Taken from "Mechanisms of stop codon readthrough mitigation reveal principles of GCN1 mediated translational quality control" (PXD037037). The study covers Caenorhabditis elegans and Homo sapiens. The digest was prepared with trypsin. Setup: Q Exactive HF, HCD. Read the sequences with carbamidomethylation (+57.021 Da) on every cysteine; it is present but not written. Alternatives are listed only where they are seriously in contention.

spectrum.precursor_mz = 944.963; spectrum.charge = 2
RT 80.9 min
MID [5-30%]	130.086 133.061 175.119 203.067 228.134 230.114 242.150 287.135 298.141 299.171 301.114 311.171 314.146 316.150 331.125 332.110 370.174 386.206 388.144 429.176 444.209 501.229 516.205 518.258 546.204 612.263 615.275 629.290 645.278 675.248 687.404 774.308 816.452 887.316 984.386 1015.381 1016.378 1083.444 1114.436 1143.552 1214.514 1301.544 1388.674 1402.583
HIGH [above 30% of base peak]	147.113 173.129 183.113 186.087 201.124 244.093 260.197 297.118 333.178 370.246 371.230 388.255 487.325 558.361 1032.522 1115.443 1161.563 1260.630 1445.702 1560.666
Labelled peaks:
147.113	y1 +K
260.197	y2 +I
388.255	y3 +Q
487.325	y4 +V
558.361	y5 +A
687.404	y6 +E
816.452	y7 +E
1032.522	y9 +SE
1161.563	y10 +E
1260.630	y11 +V
1445.702	y13 +GQ
201.124	b2 +LS
316.150	b3 +D
444.209	b4 +Q
501.229	b5 +G
629.290	b6 +Q
130.086	y1-NH3
370.246	y3-H2O
371.230	y3-NH3
1143.552	y10-H2O
183.113	b2-H2O
298.141	b3-H2O
612.263	b6-NH3
173.129	a2
186.087	int(QG)
203.067	int(SD)
228.134	int(QV)
242.150	int(QI)
244.093	int(DQ)
299.171	int(AVQ)
301.114	int(DQG)
314.146	int(QGQ)
331.125	int(SDQ)
388.144	int(SDQG)
429.176	int(DQGQ)
Peptide: LSDQGQVESEEEAVQIK [0.99]
Modifications: none
Chemical formula: C78H129N21O33
Explained intensity: 66%
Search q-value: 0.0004
Taxon: Caenorhabditis elegans
Observed mass: 1887.911 Da